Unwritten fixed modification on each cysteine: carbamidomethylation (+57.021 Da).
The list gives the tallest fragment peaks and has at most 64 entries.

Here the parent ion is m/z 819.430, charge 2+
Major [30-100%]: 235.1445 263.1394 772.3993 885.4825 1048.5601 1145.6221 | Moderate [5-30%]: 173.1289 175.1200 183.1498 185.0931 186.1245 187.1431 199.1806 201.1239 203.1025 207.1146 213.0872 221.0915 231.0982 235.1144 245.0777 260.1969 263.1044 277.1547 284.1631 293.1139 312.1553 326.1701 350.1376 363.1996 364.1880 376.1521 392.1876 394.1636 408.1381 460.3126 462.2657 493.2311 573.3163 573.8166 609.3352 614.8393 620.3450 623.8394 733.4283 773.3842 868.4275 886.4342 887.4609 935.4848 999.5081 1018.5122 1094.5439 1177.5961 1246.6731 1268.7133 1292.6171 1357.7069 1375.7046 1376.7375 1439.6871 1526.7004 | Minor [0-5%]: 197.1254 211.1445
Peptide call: VYETPLDSLCSIIK [99%]
PTMs: only the fixed ones
Formula: C73H120N16O24S
Calculated monoisotopic mass: 1636.8382 Da
Backbone bonds with an ion: 9 of 13
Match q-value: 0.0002
Observed mass: 1636.845 Da
Fragment annotation: {"internal-PL-CO": 183.1498, "internal-ET-CO": 203.1025, "internal-PL": 211.1445, "internal-ET-H2O": 213.0872, "internal-ET": 231.0982, "a2": 235.1445, "y2": 260.1969, "b2": 263.1394, "internal-YE": 293.1139, "internal-PLD": 326.1701, "a3": 364.1880, "internal-YET-H2O": 376.1521, "internal-YET": 394.1636, "y4": 460.3126, "b4": 493.2311, "y10 2+": 573.3163, "y11-H2O 2+": 614.8393, "y5": 620.3450, "y11 2+": 623.8394, "y6": 733.4283, "y8": 935.4848, "b9": 1018.5122, "y9": 1048.5601, "y10": 1145.6221, "y11": 1246.6731, "y12-H2O": 1357.7069, "y12": 1375.7046}
Looks chimeric with: LSFDEYIYFVSTR, charge 2, m/z 820.41; its peaks: y1 175.1200, b2 201.1239, y3 363.1996, y4 462.2657, y5 609.3352, y6 772.3993, y7 885.4825, y9 1177.5961, y10 1292.6171, y11 1439.6871

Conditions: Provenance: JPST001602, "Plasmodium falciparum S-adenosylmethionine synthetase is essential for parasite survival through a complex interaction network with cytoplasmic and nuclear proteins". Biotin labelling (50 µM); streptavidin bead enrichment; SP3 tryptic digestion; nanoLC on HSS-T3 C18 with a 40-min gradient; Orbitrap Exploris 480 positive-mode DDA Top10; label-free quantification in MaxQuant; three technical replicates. Proteins were subjected to digestion with trypsin. How were the ions fragmented? By HCD.